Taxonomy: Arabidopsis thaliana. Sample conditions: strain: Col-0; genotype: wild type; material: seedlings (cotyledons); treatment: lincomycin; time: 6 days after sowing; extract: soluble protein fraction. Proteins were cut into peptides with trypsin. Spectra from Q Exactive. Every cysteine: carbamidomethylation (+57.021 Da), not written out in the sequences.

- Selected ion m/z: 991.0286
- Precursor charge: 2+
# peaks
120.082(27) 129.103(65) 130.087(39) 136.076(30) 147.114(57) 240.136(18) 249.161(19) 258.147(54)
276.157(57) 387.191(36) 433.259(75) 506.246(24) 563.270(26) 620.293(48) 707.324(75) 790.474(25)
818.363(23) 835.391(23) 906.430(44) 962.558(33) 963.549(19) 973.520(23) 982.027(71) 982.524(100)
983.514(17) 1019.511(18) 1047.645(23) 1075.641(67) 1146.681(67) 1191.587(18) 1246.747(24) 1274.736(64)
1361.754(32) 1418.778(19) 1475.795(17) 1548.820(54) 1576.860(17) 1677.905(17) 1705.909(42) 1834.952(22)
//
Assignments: 147.114 y1 +K, 276.157 y2 +E, 506.246 y4 +TE, 563.270 y5 +G, 620.293 y6 +G, 707.324 y7 +S, 835.391 y8 +Q, 906.430 y9 +A, 1019.511 y10 +L, 1191.587 y12 +TA, 1548.820 y15 +PLF, 433.259 b3 +YLR, 790.474 b6 +PLF, 962.558 b8 +TA, 1075.641 b9 +L, 1146.681 b10 +A, 1274.736 b11 +Q, 1361.754 b12 +S, 1418.778 b13 +G, 1475.795 b14 +G, 1576.860 b15 +T, 1705.909 b16 +E, 1834.952 b17 +E, 129.103 y1-18, 130.087 y1-17, 258.147 y2-18, 387.191 y3-18, 818.363 y8-17, 249.161 a2, 1047.645 a9, 1246.747 a11, 1677.905 a16, 982.027 precursor-18(2+), 982.524 precursor-17(2+), 120.082 imm(F), 136.076 imm(Y)
Ranked matches:
#1 YLRPLFTALAQSGGTEEK 0.99
Modifications: none; Elemental formula: C89H141N23O28; Theoretical neutral mass: 1980.0316 Da; Error: +5.6 ppm; Matched intensity: 95%; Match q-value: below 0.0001; Observed mass: 1980.043 Da; Residues the ladder does not order: Y1-R3, P4-F6, T7-A8